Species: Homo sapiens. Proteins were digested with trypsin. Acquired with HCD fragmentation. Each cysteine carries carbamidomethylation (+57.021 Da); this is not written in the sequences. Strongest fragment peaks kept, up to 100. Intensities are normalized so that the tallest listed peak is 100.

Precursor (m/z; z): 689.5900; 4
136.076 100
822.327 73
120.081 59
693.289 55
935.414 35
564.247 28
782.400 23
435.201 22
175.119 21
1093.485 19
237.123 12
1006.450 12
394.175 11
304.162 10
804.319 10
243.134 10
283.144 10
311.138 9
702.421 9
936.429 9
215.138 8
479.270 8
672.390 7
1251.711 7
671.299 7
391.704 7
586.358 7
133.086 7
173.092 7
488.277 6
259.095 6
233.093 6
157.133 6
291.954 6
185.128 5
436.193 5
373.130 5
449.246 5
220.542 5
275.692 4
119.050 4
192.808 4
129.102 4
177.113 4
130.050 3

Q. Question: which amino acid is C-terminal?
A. R, that is, arginine.

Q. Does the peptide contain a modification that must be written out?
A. No.

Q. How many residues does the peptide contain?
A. 23 amino acid residues.

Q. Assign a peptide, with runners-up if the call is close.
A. ELFKLATTALYFTYSALEEEMER
Chance of being right: 0.90

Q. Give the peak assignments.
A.
Imm-Y 136.076
y6 822.327
Imm-F 120.081
y5 693.289
y7 935.414
y4 564.247
y3 435.201
y1 175.119
y9 1093.485
y8 1006.450
y2 304.162
y6-H2O 804.319
b2 243.134
int. YF-CO 283.144
int. YF 311.138
b6 702.421
a2 215.138
b9-H2O++ 479.270
b11 1251.711
int. AT 173.092
b9++ 488.277
int. EE 259.095
int. LA-CO 157.133
int. LA 185.128